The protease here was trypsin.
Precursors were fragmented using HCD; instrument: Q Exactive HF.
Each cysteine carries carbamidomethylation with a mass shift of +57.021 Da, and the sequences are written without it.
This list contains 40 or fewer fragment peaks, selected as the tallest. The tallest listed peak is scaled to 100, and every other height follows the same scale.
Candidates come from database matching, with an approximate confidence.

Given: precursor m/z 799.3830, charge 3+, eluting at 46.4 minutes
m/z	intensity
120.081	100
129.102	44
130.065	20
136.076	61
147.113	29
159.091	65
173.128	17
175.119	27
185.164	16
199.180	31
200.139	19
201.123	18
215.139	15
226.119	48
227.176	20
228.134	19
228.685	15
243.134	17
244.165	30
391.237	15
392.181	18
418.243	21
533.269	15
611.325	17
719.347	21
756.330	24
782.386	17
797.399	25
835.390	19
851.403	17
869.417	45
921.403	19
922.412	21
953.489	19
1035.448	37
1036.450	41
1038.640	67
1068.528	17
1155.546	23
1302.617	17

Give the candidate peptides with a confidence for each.
SAPHDTFLPQFSDGVWGYFPK
Certainty: near certain, 99%

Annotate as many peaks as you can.
imm. F 120.081, imm. W 159.091, imm. Y 136.076, internal-PQ 226.119, b8 869.417, y1-H2O 129.102, y2 244.165, y1 147.113, y6 797.399, b7 756.330, y10 1155.546, a3 228.134, y8 953.489, y9 1068.528, y5 611.325, y11 1302.617, b8-H2O 851.403, y3 391.237

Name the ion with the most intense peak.
The ion at m/z 120.081 is imm. F, corresponding to the immonium ion of phenylalanine.

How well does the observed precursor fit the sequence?
Taking 799.3831 as the calculated m/z, the error equals -0.1 ppm.

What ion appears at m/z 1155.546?
m/z 1155.546 is y10: the last 10 residues (SDGVWGYFPK), charge 1+.